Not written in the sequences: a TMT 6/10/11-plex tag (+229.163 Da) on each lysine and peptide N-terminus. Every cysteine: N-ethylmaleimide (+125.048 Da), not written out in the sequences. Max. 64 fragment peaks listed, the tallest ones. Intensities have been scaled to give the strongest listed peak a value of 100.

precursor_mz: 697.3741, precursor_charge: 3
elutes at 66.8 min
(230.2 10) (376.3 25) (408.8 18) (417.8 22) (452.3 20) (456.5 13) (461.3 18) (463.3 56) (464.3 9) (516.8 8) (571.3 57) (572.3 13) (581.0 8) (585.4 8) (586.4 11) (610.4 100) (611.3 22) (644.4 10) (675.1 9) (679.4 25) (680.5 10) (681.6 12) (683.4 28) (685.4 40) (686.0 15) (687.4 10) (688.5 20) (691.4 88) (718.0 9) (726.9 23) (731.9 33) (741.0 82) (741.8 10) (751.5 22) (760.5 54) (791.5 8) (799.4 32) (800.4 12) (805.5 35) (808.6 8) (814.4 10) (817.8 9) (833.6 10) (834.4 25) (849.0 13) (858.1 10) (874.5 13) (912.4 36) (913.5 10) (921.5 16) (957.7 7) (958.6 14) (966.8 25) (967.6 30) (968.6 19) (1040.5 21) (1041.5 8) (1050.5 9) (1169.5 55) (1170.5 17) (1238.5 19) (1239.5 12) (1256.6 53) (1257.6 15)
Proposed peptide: LLDCLQESHSFSK (confidence 99%)
Mods: only the fixed ones
Molecular formula: C87[13C]8H150N20[15N]2O28S
Calculated mass: 2089.0920 Da
Mass error: +4.1 ppm
Matched intensity: 71%
Bonds covered: 11 of 12
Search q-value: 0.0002
Protein: Brefeldin A-inhibited guanine nucleotide-exchange protein 2 (Arfgef2, A2A5R2)
Precursor neutral mass: 2089.100 Da
Residues the ladder does not order: H9-S10
Labelled peaks: {"376.3": "y1", "417.8": "y5^2+", "461.3": "y6^2+", "463.3": "y2", "464.3": "y2 isotope", "516.8": "y7-18^2+", "571.3": "b3", "572.3": "b3 isotope", "581.0": "y8-18^2+", "585.4": "b7^2+", "610.4": "y3", "611.3": "y3 isotope", "688.5": "b9-18^2+", "691.4": "parent-18^3+", "731.9": "b10-18^2+", "741.0": "b10^2+", "751.5": "y10-18^2+", "760.5": "y10^2+", "799.4": "b4", "800.4": "b4 isotope", "805.5": "b11-18^2+", "814.4": "b11^2+", "817.8": "y11^2+", "834.4": "y5", "849.0": "b12-18^2+", "858.1": "b12^2+", "874.5": "y12^2+", "912.4": "b5", "913.5": "b5 isotope", "921.5": "y6", "1040.5": "b6", "1041.5": "b6 isotope", "1050.5": "y7", "1169.5": "b7", "1170.5": "b7 isotope", "1256.6": "b8", "1257.6": "b8 isotope"}

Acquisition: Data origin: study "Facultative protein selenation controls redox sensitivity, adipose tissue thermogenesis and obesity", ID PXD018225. Species: Mus musculus. Protein cleavage by trypsin. Spectra were recorded on LTQ Orbitrap Velos using CID fragmentation. Expect fragment mass errors of up to 0.5 m/z.